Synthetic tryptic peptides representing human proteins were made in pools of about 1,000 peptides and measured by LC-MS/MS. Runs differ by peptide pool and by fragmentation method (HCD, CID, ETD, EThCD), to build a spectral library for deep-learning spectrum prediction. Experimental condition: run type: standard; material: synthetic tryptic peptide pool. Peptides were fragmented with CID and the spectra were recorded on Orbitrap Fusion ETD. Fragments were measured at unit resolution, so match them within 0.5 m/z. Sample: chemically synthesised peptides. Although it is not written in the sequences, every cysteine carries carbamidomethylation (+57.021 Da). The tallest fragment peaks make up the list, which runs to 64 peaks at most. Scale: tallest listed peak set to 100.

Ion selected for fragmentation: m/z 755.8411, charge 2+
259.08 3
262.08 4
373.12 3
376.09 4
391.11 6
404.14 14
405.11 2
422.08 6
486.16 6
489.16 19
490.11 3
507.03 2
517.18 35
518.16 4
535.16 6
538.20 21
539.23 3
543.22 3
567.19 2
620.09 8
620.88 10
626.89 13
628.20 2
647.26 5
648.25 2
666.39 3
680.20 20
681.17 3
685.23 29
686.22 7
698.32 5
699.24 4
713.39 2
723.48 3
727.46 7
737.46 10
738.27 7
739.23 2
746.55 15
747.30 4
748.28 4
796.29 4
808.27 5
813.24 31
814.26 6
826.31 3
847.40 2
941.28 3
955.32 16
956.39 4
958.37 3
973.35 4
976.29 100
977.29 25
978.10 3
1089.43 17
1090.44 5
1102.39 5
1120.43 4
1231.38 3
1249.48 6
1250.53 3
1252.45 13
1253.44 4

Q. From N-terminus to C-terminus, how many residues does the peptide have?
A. A total of 11 residues.

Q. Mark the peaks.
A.
| m/z | ion |
|---|---|
| 262.08 | y2 |
| 391.11 | y3 |
| 538.20 | y4 |
| 685.23 | y5 |
| 813.24 | y6 |
| 976.29 | y7 |
| 489.16 | y7(2+) |
| 1089.43 | y8 |
| 1252.45 | y9 |
| 626.89 | y9(2+) |
| 259.08 | b2 |
| 422.08 | b3 |
| 535.16 | b4 |
| 698.32 | b5 |
| 826.31 | b6 |
| 973.35 | b7 |
| 1120.43 | b8 |
| 1249.48 | b9 |
| 373.12 | y3-H2O |
| 796.29 | y6-NH3 |
| 958.37 | y7-H2O |
| 404.14 | b3-H2O |
| 517.18 | b4-H2O |
| 680.20 | b5-H2O |
| 808.27 | b6-H2O |
| 955.32 | b7-H2O |
| 1102.39 | b8-H2O |
| 1231.38 | b9-H2O |
| 746.55 | prec-H2O(2+) |
| 405.11 | b3-H2O isotope |
| 539.23 | y4 isotope |
| 681.17 | b5-H2O isotope |
| 686.22 | y5 isotope |
| 814.26 | y6 isotope |
| 977.29 | y7 isotope |
| 1090.44 | y8 isotope |
| 1250.53 | b9 isotope |
| 1253.44 | y9 isotope |

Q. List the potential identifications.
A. EEYIYQFFEDK
Certainty: high, 99%
Could also be: -

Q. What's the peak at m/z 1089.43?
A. Ion y8 is the peak at m/z 1089.43: the last 8 residues (IYQFFEDK), charge 1+.